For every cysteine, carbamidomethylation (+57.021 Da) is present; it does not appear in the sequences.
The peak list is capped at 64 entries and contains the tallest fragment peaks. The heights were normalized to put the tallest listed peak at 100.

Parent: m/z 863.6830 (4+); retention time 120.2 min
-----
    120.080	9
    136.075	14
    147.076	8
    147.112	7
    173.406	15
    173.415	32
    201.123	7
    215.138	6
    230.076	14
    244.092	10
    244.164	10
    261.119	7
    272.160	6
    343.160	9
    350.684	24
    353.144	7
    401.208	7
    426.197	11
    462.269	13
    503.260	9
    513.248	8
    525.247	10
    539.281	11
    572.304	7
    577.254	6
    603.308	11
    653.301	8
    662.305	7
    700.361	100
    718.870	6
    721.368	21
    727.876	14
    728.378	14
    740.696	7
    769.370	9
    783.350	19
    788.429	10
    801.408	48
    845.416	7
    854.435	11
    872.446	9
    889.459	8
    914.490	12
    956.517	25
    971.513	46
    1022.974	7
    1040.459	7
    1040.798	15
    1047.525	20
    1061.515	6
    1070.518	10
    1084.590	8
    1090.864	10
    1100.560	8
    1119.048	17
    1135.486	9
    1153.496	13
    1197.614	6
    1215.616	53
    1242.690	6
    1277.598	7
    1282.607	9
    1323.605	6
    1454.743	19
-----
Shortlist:
1. GAMPPAPVPAGTPAPPGPATMMPDGTLGLTPPTTER 90%
PTMs: none
Molecular formula: C151H243N39O47S3
Calculated mass: 3450.6986 Da
Explained intensity: 54%
Protein: Non-POU domain-containing octamer-binding protein (NONO, Q15233)
Protein positions: 399-434
Organism: Homo sapiens
Precursor neutral mass: 3450.703 Da
Order not shown by the fragments: G1-A6, P7-V8, P9-A10, G11-T12, P13-A14, P16-M22, P23-T26, P32-R36
Peak labels:
m/z 215.138: internal TL
m/z 272.160: internal GTL
m/z 350.684: y6^2+
m/z 401.208: y7^2+
m/z 462.269: internal PPAPV
m/z 525.247: b6
m/z 603.308: y5
m/z 700.361: y6
m/z 718.870: y14-18^2+
m/z 721.368: b8
m/z 727.876: y14^2+
m/z 728.378: y14^2+ 13C
m/z 801.408: y7
m/z 889.459: b10
m/z 914.490: y8
m/z 971.513: y9
m/z 1047.525: b12
m/z 1061.515: y21-18^2+
m/z 1070.518: y21^2+
m/z 1084.590: y10
m/z 1119.048: y22^2+
m/z 1197.614: b14-18
m/z 1215.616: b14
m/z 1454.743: y14

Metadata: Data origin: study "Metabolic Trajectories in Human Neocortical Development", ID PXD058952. Organism of origin: Homo sapiens. Digestion: trypsin. Spectra were acquired by HCD fragmentation; the instrument was Orbitrap Fusion.